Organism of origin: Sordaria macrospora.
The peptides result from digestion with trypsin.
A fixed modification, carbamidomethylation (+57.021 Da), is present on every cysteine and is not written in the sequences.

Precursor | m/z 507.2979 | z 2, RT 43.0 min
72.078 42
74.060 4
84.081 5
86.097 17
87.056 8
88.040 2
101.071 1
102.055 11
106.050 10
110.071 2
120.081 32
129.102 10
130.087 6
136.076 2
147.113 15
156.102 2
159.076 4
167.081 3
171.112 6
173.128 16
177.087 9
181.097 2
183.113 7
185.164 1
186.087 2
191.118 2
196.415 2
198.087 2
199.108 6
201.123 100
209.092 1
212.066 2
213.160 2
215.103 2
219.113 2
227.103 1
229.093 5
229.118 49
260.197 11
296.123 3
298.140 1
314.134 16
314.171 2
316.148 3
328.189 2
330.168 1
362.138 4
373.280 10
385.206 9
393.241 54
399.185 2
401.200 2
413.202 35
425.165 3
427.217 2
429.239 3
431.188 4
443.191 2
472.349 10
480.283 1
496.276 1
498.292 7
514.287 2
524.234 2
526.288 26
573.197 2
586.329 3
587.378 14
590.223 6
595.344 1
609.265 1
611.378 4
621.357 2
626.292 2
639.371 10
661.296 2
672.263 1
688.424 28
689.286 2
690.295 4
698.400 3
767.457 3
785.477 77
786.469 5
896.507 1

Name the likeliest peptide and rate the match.
VEPTDVILK
Reliability: secure, 99%
Alternatives: nothing close

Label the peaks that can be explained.
147.113 [y1], 260.197 [y2], 373.280 [y3], 472.349 [y4], 587.378 [y5], 688.424 [y6], 785.477 [y7], 393.241 [y7^2], 229.118 [b2], 427.217 [b4], 129.102 [y1-18], 130.087 [y1-17], 896.507 [y8-18], 524.234 [b5-18], 201.123 [a2], 498.292 [precursor-18^2], 171.112 [internal PT-28], 181.097 [internal PT-18], 185.164 [internal VI-28], 199.108 [internal PT], 209.092 [internal EP-18], 213.160 [internal VI], 215.103 [internal DV], 227.103 [internal EP], 296.123 [internal PTD-18], 298.140 [internal TDV-18], 314.134 [internal PTD], 316.148 [internal TDV], 413.202 [internal PTDV], 526.288 [internal PTDVI], 639.371 [internal PTDVIL], 74.060 [immonium T], 84.081 [immonium K-17], 86.097 [immonium L/I], 88.040 [immonium D], 102.055 [immonium E]

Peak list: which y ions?
y1, y2, y3, y4, y5, y6 and y7.